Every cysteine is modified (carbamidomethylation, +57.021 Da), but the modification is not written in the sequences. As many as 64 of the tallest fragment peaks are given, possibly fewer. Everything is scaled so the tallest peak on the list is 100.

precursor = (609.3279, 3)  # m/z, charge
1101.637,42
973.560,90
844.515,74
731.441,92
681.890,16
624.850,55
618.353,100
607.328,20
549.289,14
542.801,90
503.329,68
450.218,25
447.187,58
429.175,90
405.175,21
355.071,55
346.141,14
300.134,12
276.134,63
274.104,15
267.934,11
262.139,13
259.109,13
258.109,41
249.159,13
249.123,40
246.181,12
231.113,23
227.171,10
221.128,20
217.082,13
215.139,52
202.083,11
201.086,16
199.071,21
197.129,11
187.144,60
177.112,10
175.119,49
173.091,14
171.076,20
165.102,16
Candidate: ESFTLFQELLDSIKR - confident, 99%
Mods: none
Precursor mass error: -0.2 ppm
Cleavages seen: 9 of 14
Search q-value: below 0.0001
Source protein: Protein translocase subunit SecA (secA, Q9LCT3)
Fragment assignments:
- 175.119: y1
- 503.329: y4
- 618.353: y5
- 731.441: y6
- 844.515: y7
- 973.560: y8
- 1101.637: y9
- 624.850: y10++
- 217.082: b2
- 542.801: y9-NH3++
- 199.071: b2-H2O
- 346.141: b3-H2O
- 447.187: b4-H2O
- 187.144: int(TL-CO)
- 197.129: int(TL-H2O)
- 215.139: int(TL)
- 221.128: int(FT-CO)
- 231.113: int(FT-H2O)
- 249.123: int(FT)
- 258.109: int(QE)
- 276.134: int(FQ)
- 405.175: int(FQE)

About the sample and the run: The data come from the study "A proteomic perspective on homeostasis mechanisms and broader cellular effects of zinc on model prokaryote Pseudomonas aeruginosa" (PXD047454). The sample originates from Pseudomonas aeruginosa PAO1. Experimental condition: material: cells; medium: M9 minimal medium; time: 16 h (mid-log phase). Protease for the digest: trypsin. The data come from Q Exactive.